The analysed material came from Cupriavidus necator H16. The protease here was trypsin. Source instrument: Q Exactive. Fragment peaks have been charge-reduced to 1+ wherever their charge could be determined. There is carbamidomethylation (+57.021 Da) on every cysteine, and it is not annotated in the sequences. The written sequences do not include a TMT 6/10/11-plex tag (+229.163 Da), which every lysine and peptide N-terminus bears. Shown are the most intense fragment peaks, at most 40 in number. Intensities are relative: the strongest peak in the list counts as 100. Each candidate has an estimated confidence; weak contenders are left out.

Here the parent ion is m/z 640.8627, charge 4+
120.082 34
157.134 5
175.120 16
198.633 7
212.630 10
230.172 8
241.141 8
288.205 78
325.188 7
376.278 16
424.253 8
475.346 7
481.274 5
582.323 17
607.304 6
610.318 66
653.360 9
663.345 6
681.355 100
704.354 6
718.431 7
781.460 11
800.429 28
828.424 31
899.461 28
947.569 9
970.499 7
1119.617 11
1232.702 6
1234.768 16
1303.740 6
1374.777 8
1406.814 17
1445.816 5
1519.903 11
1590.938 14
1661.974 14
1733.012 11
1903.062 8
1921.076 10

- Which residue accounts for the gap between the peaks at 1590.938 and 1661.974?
  Observed 71.036, residue mass 71.037, matched to alanine (A).

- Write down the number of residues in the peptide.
  Peptide length = 23 residues.

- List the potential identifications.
  GHGEAFAAALGDALLRPAPLDLR [very high]

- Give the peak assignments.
  Imm-F at 120.082, y1 at 175.120, b2 2+ at 212.630, whole tag at 230.172, b3 2+ at 241.141, y2 at 288.205, b2 at 424.253, b3 at 481.274, a4 at 582.323, b4 at 610.318, a5 at 653.360, b5-H2O at 663.345, b5 at 681.355, y7 at 781.460, a6 at 800.429, b6 at 828.424, b7 at 899.461, b8 at 970.499, y11 at 1234.768, y13 at 1406.814, y14 at 1519.903, y15 at 1590.938, y16 at 1661.974, y17 at 1733.012

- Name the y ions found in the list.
  y1, y2, y7, y11, y13, y14, y15, y16 and y17.

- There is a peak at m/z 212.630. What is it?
  The peak at m/z 212.630 belongs to b2 2+, i.e. the first 2 residues (GH), charge 2+.

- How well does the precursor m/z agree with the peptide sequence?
  Referenced to the computed m/z of 640.8604, the error is +3.6 ppm.